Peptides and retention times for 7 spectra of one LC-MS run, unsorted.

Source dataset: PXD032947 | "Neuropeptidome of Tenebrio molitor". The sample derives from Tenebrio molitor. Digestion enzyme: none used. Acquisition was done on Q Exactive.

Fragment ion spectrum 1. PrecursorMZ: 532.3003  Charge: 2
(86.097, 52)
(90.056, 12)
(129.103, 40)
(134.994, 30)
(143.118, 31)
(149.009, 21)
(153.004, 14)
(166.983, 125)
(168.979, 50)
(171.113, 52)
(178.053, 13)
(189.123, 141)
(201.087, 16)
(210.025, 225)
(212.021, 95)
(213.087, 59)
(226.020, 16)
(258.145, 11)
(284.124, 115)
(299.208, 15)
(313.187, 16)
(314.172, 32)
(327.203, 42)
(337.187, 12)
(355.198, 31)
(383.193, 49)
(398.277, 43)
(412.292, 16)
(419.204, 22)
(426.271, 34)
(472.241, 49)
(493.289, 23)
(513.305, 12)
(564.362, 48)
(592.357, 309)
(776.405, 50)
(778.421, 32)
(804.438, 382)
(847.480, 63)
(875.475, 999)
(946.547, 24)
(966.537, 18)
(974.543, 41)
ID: PPRAAVPDAVA (very strong, 99%)
Peak labels:
mz,ion
90.056,y1
171.113,y2-H2O
189.123,y2
213.087,internal PD
284.124,internal PDA
383.193,internal AVPD
472.241,y5
493.289,b5
564.362,a6
592.357,b6
804.438,b8
847.480,a9
875.475,b9
946.547,a10
966.537,y10
974.543,b10
Recorded at 41.0 min

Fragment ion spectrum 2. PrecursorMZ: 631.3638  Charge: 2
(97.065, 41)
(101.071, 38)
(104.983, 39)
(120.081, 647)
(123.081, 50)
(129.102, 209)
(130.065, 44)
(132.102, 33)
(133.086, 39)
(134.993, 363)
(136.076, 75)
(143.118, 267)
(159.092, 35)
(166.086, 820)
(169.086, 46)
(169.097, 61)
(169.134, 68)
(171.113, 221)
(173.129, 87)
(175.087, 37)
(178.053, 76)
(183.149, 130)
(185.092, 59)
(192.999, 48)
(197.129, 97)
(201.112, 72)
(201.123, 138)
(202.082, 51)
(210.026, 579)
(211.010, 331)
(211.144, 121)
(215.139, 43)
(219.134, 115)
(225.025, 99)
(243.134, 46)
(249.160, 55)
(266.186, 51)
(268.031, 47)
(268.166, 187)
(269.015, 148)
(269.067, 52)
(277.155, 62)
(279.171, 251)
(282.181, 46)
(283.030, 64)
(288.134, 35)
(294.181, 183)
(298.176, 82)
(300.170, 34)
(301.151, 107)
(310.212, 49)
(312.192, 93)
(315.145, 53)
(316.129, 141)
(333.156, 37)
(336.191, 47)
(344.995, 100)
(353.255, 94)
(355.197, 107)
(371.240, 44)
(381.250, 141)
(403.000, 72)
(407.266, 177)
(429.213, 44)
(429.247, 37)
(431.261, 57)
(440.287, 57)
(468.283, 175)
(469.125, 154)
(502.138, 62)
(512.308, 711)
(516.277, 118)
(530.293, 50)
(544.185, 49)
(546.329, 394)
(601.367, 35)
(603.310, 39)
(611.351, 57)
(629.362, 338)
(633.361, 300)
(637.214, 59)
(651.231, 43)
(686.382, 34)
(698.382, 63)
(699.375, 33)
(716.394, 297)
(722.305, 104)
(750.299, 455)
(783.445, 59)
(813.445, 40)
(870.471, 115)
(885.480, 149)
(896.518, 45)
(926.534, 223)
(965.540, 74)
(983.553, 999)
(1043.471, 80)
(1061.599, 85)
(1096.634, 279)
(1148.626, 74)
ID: ISKSNVSPLGLF (very strong, 99%)
Peak labels:
mz,ion
120.081,imm. F
166.086,y1
173.129,a2
201.123,b2
268.166,internal PLG
279.171,y2
298.176,internal SPL
301.151,internal SNV
312.192,b3-NH3
336.191,y3
355.197,internal SPLG
381.250,internal PLGL
429.247,internal KSNV
530.293,b5
546.329,y5
601.367,a6
611.351,b6-H2O
629.362,b6
633.361,y6
698.382,b7-H2O
716.394,b7
813.445,b8
926.534,b9
965.540,b10-H2O
983.553,b10
1061.599,y10
1096.634,b11
1148.626,y11
Recorded at 67.4 min

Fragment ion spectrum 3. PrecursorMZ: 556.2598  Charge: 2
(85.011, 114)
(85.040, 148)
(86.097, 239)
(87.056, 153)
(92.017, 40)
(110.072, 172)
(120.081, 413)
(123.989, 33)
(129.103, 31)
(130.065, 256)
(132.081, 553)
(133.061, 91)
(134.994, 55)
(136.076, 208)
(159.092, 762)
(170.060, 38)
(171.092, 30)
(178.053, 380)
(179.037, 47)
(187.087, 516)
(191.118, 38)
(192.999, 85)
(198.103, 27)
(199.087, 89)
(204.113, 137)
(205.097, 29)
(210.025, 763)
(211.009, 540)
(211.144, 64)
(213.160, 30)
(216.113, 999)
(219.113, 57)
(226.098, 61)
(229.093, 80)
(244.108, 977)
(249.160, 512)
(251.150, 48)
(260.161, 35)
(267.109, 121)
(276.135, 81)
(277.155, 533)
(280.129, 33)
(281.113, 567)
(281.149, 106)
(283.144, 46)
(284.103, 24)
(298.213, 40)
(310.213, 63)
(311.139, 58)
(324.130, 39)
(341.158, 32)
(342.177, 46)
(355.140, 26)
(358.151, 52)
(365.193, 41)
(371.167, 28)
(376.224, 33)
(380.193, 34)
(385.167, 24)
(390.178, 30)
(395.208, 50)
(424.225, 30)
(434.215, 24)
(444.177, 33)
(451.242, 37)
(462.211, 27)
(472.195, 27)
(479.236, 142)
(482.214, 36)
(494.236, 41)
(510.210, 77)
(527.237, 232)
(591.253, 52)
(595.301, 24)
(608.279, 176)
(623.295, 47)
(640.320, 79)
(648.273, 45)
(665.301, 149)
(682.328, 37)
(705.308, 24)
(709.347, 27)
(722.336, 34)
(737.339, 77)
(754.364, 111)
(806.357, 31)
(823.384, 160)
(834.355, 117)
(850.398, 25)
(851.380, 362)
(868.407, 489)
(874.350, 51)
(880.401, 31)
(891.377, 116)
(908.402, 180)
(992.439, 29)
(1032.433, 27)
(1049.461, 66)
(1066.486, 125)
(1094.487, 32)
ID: GWNNLHEGW-[-0.9840] (very strong, 99%)
Peak labels:
mz,ion
86.097,imm. L/I
87.056,imm. N
110.072,imm. H
159.092,imm. W
204.113,y1
216.113,a2
226.098,b2-H2O
244.108,b2
324.130,internal HEG
342.177,internal NNL
358.151,b3
365.193,internal NLH
380.193,internal LHE
390.178,y3
472.195,b4
479.236,internal NNLH
494.236,internal NLHE
527.237,y4
640.320,y5
705.308,b6-NH3
722.336,b6
737.339,y6-NH3
754.364,y6
823.384,a7
834.355,b7-NH3
850.398,y7-H2O
851.380,b7
868.407,y7
880.401,a8
891.377,b8-NH3
908.402,b8
Recorded at 50.7 min

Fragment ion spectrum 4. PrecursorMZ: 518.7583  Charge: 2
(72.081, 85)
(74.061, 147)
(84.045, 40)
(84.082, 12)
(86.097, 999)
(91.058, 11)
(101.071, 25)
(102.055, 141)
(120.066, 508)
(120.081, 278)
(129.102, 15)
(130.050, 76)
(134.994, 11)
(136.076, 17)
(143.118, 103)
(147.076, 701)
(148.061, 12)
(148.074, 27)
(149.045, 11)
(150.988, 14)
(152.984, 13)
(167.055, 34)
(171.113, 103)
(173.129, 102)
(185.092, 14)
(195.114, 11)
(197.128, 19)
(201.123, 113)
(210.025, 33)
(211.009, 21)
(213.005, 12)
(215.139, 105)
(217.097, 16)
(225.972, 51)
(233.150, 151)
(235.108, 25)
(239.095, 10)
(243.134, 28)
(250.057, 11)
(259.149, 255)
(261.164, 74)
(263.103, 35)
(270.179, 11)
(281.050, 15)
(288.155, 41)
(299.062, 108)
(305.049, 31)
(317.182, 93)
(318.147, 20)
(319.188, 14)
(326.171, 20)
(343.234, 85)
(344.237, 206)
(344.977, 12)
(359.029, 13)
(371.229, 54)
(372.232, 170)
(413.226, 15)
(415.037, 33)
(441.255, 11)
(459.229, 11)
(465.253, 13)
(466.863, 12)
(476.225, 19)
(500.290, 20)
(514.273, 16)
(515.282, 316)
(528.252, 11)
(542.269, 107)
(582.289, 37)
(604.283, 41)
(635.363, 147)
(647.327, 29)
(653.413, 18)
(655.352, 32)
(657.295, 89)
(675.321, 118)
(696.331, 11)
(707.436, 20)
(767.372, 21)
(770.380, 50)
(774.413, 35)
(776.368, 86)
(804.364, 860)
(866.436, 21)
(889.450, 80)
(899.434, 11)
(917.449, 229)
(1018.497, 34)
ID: FDGRGAAELT (very strong, 99%)
Peak labels:
mz,ion
74.061,imm. T
84.045,imm. E-H2O
86.097,imm. L/I
102.055,y1-H2O
120.066,y1
120.081,imm. F
215.139,y2-H2O
233.150,y2
235.108,a2
243.134,internal EL
263.103,b2
459.229,b9 2+
476.225,b4
604.283,b6
647.327,a7
675.321,b7
774.413,y8
776.368,a8
804.364,b8
889.450,a9
899.434,b9-H2O
917.449,b9
Recorded at 38.9 min

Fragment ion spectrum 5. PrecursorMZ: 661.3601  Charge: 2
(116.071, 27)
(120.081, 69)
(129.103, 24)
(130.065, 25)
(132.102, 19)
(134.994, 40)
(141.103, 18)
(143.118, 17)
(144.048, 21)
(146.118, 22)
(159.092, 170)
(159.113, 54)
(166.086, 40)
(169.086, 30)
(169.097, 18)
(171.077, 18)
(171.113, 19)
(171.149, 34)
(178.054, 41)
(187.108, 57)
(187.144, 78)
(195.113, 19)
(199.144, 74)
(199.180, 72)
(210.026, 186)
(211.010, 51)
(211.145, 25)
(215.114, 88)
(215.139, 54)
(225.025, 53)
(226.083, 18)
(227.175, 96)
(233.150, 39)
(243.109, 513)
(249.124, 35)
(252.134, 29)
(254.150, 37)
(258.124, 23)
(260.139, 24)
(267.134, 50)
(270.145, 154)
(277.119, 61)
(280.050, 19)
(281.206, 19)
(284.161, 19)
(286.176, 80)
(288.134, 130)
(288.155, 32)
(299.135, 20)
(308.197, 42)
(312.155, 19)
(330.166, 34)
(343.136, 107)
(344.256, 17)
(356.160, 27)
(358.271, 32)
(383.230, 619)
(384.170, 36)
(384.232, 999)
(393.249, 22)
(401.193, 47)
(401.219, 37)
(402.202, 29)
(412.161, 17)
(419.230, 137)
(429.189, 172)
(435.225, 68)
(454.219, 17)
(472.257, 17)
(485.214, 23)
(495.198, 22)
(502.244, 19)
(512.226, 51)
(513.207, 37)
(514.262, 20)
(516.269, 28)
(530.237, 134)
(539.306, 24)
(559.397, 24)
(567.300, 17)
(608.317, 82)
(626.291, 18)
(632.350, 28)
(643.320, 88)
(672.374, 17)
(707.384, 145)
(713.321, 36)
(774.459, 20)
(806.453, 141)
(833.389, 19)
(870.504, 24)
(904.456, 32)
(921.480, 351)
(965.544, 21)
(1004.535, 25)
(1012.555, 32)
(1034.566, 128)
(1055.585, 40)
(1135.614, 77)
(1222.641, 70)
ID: VSTLDVVRANTF (very strong, 99%)
Peak labels:
mz,ion
120.081,imm. F
159.113,a2
166.086,y1
169.097,b2-H2O
187.108,b2
249.124,y2-H2O
267.134,y2
270.145,b3-H2O
288.155,b3
312.155,internal TLD-H2O
330.166,internal TLD
383.230,b4-H2O
516.269,b5
608.317,y5
707.384,y6
806.453,y7
870.504,b8
904.456,y8-NH3
921.480,y8
1034.566,y9
1055.585,b10
1135.614,y10
1222.641,y11
Recorded at 57.4 min

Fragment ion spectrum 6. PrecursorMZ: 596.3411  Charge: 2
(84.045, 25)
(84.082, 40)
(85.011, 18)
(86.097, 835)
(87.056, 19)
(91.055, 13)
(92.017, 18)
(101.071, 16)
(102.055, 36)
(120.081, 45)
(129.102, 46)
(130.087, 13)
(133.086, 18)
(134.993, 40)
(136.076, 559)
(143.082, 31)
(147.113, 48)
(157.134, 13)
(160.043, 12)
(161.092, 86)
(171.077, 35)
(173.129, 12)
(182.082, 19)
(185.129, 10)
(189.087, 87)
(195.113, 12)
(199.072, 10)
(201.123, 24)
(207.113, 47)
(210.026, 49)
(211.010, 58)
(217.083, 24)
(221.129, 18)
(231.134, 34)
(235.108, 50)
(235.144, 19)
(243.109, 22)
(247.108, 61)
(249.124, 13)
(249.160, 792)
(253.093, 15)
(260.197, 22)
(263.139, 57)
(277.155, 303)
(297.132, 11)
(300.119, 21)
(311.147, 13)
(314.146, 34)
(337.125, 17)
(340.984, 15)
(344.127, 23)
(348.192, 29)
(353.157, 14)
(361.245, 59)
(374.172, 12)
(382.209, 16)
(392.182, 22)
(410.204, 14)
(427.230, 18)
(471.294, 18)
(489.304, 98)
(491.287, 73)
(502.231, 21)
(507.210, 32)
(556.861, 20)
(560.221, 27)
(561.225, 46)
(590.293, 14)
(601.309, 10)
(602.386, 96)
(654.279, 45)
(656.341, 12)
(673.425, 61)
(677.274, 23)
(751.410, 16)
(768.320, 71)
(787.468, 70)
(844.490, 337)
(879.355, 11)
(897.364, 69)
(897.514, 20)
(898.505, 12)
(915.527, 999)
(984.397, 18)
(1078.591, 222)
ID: IYAGNAIQTLK (very strong, 99%)
Peak labels:
mz,ion
84.045,imm. Q-NH3
84.082,imm. K-NH3
86.097,imm. L/I
87.056,imm. N
101.071,imm. Q
129.102,y1-H2O
130.087,y1-NH3
136.076,imm. Y
147.113,y1
157.134,internal AI-CO
185.129,internal AI
207.113,internal YA-CO
235.108,internal YA
243.109,internal AGN
249.160,a2
260.197,y2
277.155,b2
314.146,internal AGNA
348.192,b3
361.245,y3
427.230,internal NAIQ
471.294,y4-H2O
489.304,y4
502.231,b5-NH3
590.293,b6
602.386,y5
673.425,y6
787.468,y7
844.490,y8
897.514,y9-H2O
898.505,y9-NH3
915.527,y9
1078.591,y10
Recorded at 48.1 min

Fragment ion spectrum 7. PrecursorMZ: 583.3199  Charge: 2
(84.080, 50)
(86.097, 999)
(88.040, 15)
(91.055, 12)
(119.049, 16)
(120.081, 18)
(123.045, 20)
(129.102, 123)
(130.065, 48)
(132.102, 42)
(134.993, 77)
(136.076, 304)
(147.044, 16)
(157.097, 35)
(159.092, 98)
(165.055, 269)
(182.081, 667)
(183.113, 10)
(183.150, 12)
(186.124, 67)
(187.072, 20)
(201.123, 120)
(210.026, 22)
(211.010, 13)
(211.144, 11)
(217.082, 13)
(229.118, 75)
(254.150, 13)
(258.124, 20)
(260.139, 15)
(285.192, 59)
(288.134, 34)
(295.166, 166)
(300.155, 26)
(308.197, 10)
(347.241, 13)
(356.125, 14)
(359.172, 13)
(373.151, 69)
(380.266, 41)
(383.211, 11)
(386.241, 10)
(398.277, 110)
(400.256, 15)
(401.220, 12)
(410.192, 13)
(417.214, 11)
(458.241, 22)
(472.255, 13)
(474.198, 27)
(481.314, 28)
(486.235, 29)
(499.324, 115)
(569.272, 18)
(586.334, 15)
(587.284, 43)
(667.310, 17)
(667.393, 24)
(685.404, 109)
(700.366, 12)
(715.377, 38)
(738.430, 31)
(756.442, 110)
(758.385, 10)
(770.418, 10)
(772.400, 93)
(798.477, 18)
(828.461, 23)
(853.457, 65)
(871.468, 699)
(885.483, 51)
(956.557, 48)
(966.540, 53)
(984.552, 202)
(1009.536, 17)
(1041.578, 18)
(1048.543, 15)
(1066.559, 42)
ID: VGKLTWADLY (very strong, 99%)
Peak labels:
mz,ion
84.080,imm. K-NH3
86.097,imm. L/I
88.040,imm. D
129.102,a2
136.076,imm. Y
157.097,b2
159.092,imm. W
182.081,y1
186.124,internal GK
187.072,internal AD
201.123,internal DL-CO
229.118,internal DL
258.124,internal WA
260.139,internal TW-CO
285.192,b3
288.134,internal TW
295.166,y2
300.155,internal ADL
359.172,internal TWA
373.151,internal WAD
380.266,b4-H2O
383.211,internal LTW-H2O
398.277,b4
400.256,internal GKLT
401.220,internal LTW
410.192,y3
472.255,internal LTWA
474.198,internal TWAD
481.314,b5-H2O
486.235,internal WADL
499.324,b5
667.310,y5
667.393,b6-H2O
685.404,b6
738.430,b7-H2O
756.442,b7
853.457,b8-H2O
871.468,b8
956.557,a9
966.540,b9-H2O
984.552,b9
1009.536,y8
1048.543,y9-H2O
1066.559,y9
Recorded at 63.9 min